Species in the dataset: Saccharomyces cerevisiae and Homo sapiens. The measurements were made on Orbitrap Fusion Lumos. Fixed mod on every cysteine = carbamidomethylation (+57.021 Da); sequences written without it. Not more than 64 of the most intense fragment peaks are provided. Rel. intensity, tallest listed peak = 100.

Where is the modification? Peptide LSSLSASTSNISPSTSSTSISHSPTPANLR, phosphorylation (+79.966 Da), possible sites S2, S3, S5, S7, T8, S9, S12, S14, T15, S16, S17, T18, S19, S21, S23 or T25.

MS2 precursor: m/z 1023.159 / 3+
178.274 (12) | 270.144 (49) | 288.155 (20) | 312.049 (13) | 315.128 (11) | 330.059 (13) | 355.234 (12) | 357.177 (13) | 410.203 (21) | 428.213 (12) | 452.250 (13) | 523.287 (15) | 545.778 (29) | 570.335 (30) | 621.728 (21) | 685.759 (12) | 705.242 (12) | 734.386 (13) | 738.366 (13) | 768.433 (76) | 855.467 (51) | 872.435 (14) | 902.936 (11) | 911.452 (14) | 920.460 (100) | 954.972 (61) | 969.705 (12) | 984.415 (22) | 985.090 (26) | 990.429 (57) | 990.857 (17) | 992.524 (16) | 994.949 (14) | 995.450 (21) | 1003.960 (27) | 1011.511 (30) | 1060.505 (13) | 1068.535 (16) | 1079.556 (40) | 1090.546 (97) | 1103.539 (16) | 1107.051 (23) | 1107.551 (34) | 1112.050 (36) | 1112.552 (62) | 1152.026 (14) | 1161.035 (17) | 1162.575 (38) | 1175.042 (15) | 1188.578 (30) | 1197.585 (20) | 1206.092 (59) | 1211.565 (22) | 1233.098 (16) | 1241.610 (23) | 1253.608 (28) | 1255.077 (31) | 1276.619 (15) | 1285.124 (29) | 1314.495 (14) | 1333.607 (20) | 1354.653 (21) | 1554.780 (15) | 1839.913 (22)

Answer: S12 (LSSLSASTSNIS[Phospho]PSTSSTSISHSPTPANLR). The site that agrees with y18(2+) at 920.460 and y18 at 1839.913 is S12 and not S14. With the modification on S12 there is a fit to y19(2+) at 1003.960 and y20(2+) at 1060.505; with it on S9 there is not. y18(2+) at 920.460 and y18 at 1839.913 can be explained by S12 but not by T15.

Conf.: 0.98
Ions assigned:
mz,ion
270.144,b3-H2O
288.155,b3
570.335,y5
734.386,y14(2+)
768.433,y7
855.467,y8
911.452,y18-H2O(2+)
920.460,y18(2+)
954.972,y19-H3PO4(2+)
992.524,y9
994.949,y19-H2O(2+)
995.450,y19-NH3(2+)
1003.960,y19(2+)
1011.511,y20-H3PO4(2+)
1060.505,y20(2+)
1068.535,y21-H3PO4(2+)
1079.556,y10
1112.050,y22-H3PO4(2+)
1112.552,y22-H3PO4(2+) M+1
1152.026,y22-H2O(2+)
1161.035,y22(2+)
1162.575,y23-H3PO4(2+)
1206.092,y24-H3PO4(2+)
1211.565,y23(2+)
1241.610,y25-H3PO4(2+)
1255.077,y24(2+)
1285.124,y26-H3PO4(2+)
1333.607,b27(2+)
1554.780,y15
1839.913,y18